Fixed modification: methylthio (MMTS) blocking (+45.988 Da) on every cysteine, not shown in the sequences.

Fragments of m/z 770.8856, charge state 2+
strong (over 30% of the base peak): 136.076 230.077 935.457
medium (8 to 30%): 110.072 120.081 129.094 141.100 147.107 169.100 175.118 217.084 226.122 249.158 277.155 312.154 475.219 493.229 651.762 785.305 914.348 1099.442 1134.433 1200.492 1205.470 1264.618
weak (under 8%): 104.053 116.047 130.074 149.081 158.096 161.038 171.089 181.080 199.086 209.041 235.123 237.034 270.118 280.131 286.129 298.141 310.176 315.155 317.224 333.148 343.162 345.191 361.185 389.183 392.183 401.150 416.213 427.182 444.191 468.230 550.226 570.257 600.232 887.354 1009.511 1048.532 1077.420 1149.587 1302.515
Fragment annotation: immonium Y 136.076 | y1+ 175.118 | a2+ 249.158 | b2+ 277.155 | b3+ 392.183 | y8++ 468.230 | b4-H2O+ 475.219 | b4+ 493.229 | y8+ 935.457 | y9+ 1048.532 | y10+ 1149.587 | y11+ 1264.618
Suggested sequence: YLDTIPSGQYLDR [90%]
PTMs: none | Precursor error: -0.2 ppm | Protein: Cyclin-dependent kinase 1 (CDK1, P13863) | Protein positions: 90-102 | Neutral mass: 1539.757 Da

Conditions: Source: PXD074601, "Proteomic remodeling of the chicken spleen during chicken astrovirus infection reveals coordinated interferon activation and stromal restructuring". Biological source: Gallus gallus. Sample conditions: strain: specific-pathogen-free White Leghorn; material: spleen; time: 4 days post-infection. Enzyme: trypsin. The measurements were made on Q Exactive.